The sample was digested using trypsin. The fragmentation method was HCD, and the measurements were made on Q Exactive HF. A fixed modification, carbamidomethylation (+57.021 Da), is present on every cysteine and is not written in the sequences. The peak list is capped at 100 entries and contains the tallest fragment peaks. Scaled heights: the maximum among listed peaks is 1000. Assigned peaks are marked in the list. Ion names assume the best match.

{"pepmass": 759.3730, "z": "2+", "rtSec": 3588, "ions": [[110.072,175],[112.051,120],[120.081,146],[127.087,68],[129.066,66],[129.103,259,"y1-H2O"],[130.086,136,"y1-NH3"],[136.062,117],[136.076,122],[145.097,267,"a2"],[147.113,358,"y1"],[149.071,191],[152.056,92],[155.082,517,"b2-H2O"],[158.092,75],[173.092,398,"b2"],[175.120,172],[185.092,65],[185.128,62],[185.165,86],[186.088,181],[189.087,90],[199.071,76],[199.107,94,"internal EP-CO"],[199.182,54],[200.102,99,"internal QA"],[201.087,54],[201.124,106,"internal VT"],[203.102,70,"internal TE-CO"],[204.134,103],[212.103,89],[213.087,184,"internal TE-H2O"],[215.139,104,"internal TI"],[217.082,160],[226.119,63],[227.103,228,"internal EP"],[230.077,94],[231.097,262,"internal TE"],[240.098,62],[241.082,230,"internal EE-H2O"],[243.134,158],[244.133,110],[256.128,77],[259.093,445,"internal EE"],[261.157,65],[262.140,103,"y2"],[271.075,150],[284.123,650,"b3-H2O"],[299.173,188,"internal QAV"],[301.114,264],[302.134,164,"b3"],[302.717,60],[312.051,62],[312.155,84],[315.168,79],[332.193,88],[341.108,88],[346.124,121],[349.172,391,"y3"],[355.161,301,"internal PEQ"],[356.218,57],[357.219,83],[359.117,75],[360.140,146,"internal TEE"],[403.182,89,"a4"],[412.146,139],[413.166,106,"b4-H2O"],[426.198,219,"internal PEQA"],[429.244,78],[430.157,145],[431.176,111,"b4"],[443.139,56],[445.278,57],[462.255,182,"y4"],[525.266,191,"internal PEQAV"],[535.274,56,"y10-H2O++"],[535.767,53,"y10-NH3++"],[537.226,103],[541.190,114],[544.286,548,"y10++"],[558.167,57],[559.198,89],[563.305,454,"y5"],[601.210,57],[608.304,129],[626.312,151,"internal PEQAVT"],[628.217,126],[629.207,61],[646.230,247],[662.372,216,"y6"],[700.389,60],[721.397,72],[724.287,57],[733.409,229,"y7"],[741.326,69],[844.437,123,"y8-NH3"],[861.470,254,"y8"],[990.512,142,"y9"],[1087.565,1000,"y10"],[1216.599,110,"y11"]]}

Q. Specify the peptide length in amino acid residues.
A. 14 residues in total.

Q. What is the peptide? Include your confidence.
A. ATEEPEQAVTISDK
Estimated probability: 0.99
Close rivals: none

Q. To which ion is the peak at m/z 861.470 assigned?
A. Peak at m/z 861.470, assigned y8: the last 8 residues (QAVTISDK), charge 1+.

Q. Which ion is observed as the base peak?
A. At m/z 1087.565: y10, corresponding to the last 10 residues (PEQAVTISDK), charge 1+.

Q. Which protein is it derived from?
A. Protein CDV3 homolog (CELE_F42A10.5, Q20310, Caenorhabditis elegans), residues 118 to 131.